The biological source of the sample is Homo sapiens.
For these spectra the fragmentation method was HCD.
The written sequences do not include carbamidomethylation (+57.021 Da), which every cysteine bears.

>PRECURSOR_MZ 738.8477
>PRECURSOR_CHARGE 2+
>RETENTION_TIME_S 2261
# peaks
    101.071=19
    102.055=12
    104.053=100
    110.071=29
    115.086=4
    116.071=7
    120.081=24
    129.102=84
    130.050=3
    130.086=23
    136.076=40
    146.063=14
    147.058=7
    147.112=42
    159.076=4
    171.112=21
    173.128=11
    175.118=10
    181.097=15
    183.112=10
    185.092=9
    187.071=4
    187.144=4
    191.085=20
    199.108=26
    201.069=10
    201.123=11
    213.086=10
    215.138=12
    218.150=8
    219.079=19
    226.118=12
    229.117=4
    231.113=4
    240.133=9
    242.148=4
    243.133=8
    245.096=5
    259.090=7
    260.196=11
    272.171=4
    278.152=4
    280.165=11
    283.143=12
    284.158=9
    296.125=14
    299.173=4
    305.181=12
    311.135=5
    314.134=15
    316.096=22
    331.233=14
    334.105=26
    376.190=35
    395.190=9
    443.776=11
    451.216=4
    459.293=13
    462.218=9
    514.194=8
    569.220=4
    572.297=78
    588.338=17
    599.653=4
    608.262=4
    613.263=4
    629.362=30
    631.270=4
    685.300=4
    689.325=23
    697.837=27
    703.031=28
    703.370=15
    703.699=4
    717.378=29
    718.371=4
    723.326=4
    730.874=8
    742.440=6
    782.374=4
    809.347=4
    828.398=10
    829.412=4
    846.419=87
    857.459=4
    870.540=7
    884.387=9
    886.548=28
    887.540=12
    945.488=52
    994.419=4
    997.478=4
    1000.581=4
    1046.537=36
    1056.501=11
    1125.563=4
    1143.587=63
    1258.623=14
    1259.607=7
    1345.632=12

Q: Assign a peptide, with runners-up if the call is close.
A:
#1 MSDPTVEEEQALK (99%)

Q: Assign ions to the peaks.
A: 147.112 (y_1); 260.196 (y_2); 331.233 (y_3); 459.293 (y_4); 588.338 (y_5); 717.378 (y_6); 846.419 (y_7); 945.488 (y_8); 1046.537 (y_9); 1143.587 (y_10); 572.297 (y_10²⁺); 1258.623 (y_11); 1345.632 (y_12); 219.079 (b_2); 334.105 (b_3); 631.270 (b_6); 129.102 (y_1-H2O); 130.086 (y_1-NH3); 828.398 (y_7-H2O); 1125.563 (y_10-H2O); 201.069 (b_2-H2O); 316.096 (b_3-H2O); 514.194 (b_5-H2O); 613.263 (b_6-H2O); 191.085 (a_2); 171.112 (int PT-CO); 173.128 (int TV-CO); 181.097 (int PT-H2O); 183.112 (int TV-H2O); 185.092 (int DP-CO); 199.108 (int PT); 201.123 (int TV); 213.086 (int DP); 229.117 (int VE); 259.090 (int EE); 296.125 (int DPT-H2O); 314.134 (int DPT); 685.300 (int PTVEEE); 101.071 (imm. Q); 102.055 (imm. E); 104.053 (imm. M)

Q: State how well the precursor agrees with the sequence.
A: Referenced to the computed m/z of 738.8480, the error is -0.4 ppm.

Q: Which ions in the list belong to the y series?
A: y1, y2, y3, y4, y5, y6, y7, y8, y9, y10, y11 and y12.